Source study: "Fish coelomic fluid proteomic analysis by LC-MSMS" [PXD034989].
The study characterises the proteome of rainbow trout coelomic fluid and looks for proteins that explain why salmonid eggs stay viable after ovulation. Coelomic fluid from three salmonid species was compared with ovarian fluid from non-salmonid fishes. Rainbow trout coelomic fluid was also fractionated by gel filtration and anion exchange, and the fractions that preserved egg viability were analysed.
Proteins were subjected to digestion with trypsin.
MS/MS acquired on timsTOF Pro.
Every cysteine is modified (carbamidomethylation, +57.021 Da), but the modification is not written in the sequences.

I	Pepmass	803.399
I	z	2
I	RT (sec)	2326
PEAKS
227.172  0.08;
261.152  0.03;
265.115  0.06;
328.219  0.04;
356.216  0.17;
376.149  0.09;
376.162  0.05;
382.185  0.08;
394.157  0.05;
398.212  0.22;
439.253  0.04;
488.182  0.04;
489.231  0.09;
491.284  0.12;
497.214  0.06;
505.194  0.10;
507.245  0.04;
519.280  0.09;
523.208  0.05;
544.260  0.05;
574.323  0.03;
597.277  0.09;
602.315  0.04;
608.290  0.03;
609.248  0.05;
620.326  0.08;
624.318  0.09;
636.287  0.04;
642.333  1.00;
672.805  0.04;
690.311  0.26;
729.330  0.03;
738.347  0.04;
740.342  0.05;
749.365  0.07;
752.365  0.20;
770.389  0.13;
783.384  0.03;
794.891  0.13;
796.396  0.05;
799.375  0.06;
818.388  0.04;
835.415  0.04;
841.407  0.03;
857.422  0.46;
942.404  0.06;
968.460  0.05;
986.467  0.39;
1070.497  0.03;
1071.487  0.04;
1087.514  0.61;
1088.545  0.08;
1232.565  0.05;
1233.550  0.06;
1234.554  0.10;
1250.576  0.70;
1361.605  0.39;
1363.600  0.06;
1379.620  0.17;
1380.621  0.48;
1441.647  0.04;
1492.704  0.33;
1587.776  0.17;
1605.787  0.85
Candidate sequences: {"LLEYTESQPFHNK": 0.99}
Chemical formula: C73H108N18O23
Theoretical neutral mass: 1604.7835 Da
Cleavages seen: 10 of 12
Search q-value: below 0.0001
Neutral mass: 1604.783 Da
Stretches of unproven order: P9-F10, N12-K13
Interpreted peaks:
m/z 642.333: y5
m/z 1605.787: prec
m/z 1250.576: y10
m/z 1087.514: y9
m/z 857.422: y7
m/z 986.467: y8
m/z 1361.605: y11-H2O
m/z 1492.704: y12
m/z 690.311: y11(2+)
m/z 398.212: y3
m/z 1379.620: y11
m/z 356.216: b3
m/z 794.891: prec-NH3(2+)
m/z 770.389: y6
m/z 491.284: a4
m/z 519.280: b4
m/z 376.149: EYT-H2O internal
m/z 382.185: PFH internal
m/z 227.172: b2
m/z 620.326: b5
m/z 749.365: b6
m/z 265.115: YT internal
m/z 1233.550: y10-NH3
m/z 968.460: y8-H2O
m/z 544.260: y9(2+)
m/z 1232.565: y10-H2O
m/z 394.157: EYT internal
m/z 1441.647: b12-H2O
m/z 738.347: y12-NH3(2+)
m/z 818.388: b7-H2O
m/z 507.245: LEYT internal
m/z 602.315: b5-H2O
m/z 328.219: a3
m/z 1070.497: y9-NH3
m/z 261.152: y2